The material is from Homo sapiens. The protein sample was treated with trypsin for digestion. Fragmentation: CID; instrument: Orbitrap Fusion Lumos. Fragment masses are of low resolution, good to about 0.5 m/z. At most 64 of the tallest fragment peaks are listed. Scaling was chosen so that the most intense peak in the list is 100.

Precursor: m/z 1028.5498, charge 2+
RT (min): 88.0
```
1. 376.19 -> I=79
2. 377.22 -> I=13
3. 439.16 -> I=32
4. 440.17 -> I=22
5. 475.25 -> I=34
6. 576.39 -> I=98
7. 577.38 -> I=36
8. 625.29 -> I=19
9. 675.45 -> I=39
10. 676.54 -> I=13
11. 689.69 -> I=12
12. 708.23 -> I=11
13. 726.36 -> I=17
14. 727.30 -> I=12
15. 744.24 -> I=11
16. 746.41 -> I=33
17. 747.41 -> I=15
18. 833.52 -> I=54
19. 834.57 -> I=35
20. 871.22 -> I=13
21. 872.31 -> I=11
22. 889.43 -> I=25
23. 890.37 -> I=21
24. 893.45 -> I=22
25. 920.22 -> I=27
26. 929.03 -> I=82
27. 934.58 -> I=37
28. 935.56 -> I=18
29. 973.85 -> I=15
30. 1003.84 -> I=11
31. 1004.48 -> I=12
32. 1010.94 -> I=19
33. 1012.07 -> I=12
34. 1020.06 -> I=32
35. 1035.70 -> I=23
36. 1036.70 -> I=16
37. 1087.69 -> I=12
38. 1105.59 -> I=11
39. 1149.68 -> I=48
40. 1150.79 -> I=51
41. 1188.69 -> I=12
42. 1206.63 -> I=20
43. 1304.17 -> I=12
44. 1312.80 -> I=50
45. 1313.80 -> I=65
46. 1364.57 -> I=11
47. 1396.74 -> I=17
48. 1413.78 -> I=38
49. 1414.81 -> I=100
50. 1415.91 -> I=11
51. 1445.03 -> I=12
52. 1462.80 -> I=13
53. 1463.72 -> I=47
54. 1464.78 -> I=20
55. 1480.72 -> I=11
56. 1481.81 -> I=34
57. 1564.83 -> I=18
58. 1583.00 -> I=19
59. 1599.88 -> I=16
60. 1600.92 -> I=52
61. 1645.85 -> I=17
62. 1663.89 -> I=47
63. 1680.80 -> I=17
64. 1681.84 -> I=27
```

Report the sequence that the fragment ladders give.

Precursor (2+) at m/z 1028.5498: neutral mass 2055.085 Da.

y ions read from the C-terminal end; the starting point is water plus a proton (19.018):
y1 376.19: +357.17 = K(+229.16)
y2 475.25: +99.06 = V
y3 576.39: +101.14 = T
y4 675.45: +99.06 = V
y5 746.41: +70.96 = A
y6 833.52: +87.11 = S
y7 934.58: +101.06 = T
y8 1035.70: +101.12 = T
y9 1149.68: +113.98 = N
y10 1312.80: +163.12 = Y
y11 1413.78: +100.98 = T
y12 1599.88: +186.10 = W
Interval from the last y ion to the full peptide (MH+): 456.21 = a gap that may be K(+229.16) + V (this step gives no order)

b ladder from the N-terminus, baseline proton = 1.007:
b? 744.24: +743.23 = residues not identified by this step
b? 1480.72: +736.48 = residues not identified by this step
b? 1680.80: +200.08 = a gap that may be A + E, or L/I + S, or T + V (this step gives no order)
From the last b ion to the whole peptide (MH+, less water): 357.28 = K(+229.16)

What the steps support is [gap 456.21]WTYNTTSAVTVK[TMT6plex]; they leave the rest open.

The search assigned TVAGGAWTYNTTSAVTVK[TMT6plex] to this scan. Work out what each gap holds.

The gap of 456.21 is TVAGGA, calculated 456.233.
The whole peptide comes to 2055.084 Da, against 2055.085 measured.

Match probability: 0.99
Marked peaks: 376.19 = y1, 377.22 = y1 iso1, 439.16 = b6-H2O, 475.25 = y2, 576.39 = y3, 577.38 = y3 iso1, 625.29 = b7-H2O, 675.45 = y4, 676.54 = y4 iso1, 726.36 = b8-H2O, 744.24 = b8, 746.41 = y5, 747.41 = y5 iso1, 833.52 = y6, 834.57 = y6 iso1, 889.43 = b9-H2O, 893.45 = y15^2, 934.58 = y7, 935.56 = y7 iso1, 1004.48 = b10-NH3, 1035.70 = y8, 1036.70 = y8 iso1, 1149.68 = y9, 1206.63 = b12-NH3, 1312.80 = y10, 1364.57 = b14-NH3, 1396.74 = y11-NH3, 1413.78 = y11, 1463.72 = b15-NH3, 1464.78 = b15-NH3 iso1, 1480.72 = b15, 1599.88 = y12, 1680.80 = b17